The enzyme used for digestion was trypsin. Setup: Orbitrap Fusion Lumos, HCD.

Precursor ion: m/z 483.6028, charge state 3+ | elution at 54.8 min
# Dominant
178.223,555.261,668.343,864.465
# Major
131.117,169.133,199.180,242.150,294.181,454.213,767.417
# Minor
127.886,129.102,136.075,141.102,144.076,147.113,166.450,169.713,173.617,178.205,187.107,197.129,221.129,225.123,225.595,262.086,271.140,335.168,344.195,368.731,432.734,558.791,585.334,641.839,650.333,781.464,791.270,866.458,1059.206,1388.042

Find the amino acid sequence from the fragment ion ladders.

Precursor m/z = 483.6028, charge = 3+, neutral mass = 1447.787 Da.

y ions in order from the C-terminus, measured from water plus a proton (19.018):
y1 147.113: +128.095 = K
y2 294.181: +147.068 = F
y3 454.213: +160.032 = C(+57.02)
y4 555.261: +101.048 = T
y5 668.343: +113.082 = L/I
y6 767.417: +99.074 = V
y7 864.465: +97.048 = P
Difference between MH+ and the last y ion: 584.33 = unidentified residues

b fragments, read from the N-terminus, starting with one proton (1.007):
b2 242.150: +241.143 = a gap that fits L/I + Q (order open)
b? 585.334: +343.184 = unidentified residues
b? 781.464: +196.130 = a gap that fits P + V (order open)

These singly charged ions give only part of the sequence: [241.143][343.184]PVLTC(cam)FK. L = Leu or Ile.

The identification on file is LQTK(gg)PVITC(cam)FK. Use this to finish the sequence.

Gap 241.143 -> LQ (241.143)
Gap 343.184 -> TK(gg) (343.186)
The peptide's calculated mass is 1447.786 Da.

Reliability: 0.99
Ion assignments: y7 at 864.47 | y5 at 668.34 | y4 at 555.26 | y6 at 767.42 | y3 at 454.21 | b2 at 242.15 | y2 at 294.18 | PV-28 internal at 169.13 | y1-18 at 129.10 | b6 at 781.46 | TK(gg) internal at 344.20 | b4 at 585.33 | b2-17 at 225.12 | y7^2+ at 432.73 | PV internal at 197.13 | y5-18 at 650.33 | y1 at 147.11 | TC(cam) internal at 262.09